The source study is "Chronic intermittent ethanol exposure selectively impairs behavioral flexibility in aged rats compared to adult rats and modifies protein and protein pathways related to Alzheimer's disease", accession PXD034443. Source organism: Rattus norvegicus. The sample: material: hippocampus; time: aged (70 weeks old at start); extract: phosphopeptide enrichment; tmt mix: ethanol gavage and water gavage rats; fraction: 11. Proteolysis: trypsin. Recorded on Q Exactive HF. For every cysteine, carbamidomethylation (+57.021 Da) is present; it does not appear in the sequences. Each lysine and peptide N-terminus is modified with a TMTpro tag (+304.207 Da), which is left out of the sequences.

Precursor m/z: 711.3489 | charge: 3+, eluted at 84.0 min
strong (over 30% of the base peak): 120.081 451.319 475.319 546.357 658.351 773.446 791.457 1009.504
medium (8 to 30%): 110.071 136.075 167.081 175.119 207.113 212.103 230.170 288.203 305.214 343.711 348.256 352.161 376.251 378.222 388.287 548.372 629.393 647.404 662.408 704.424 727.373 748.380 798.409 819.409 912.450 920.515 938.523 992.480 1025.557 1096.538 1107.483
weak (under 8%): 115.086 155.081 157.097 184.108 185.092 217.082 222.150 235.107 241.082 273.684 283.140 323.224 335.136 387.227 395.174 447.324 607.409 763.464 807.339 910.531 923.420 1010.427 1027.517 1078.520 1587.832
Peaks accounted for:
  175.119 y1 +R
  288.203 y2 +I
  658.351 y6
  1010.427 y9 +NAS[+79.9663]
  1107.483 y10 +P
  376.251 b1 +A
  475.319 b2 +V
  546.357 b3 +A
  647.404 b4 +T
  704.424 b5 +G
  791.457 b6 +S
  938.523 b7 +F
  1025.557 b8 +S
  727.373 y7-H3PO4
  807.339 y7-H2O
  798.409 y8-H3PO4
  912.450 y9-H3PO4
  1009.504 y10-H3PO4
  1096.538 y11-H3PO4
  629.393 b4-H2O
  773.446 b6-H2O
  920.515 b7-H2O
  348.256 a1
  447.324 a2
  763.464 a6
  910.531 a7
  155.081 internal PG
  157.097 internal SP-CO
  167.081 internal SP-H2O
  184.108 internal PN-CO
  185.092 internal SP
  207.113 internal SF-CO
  212.103 internal PN
  217.082 internal SE
  235.107 internal SF
  283.140 internal PNA
  120.081 immonium F
  305.214 whole tag
Possible sequences:
#1 AVATGSFSPNAS[+79.9663]PGSEIR, probability 0.99
Modified residues: phosphorylation on S12; Mass error: -1.1 ppm; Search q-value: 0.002; Species: Rattus norvegicus; Specificity: one end was not made by the enzyme; Order not fixed by the main ion series: N10-S12, P13-E16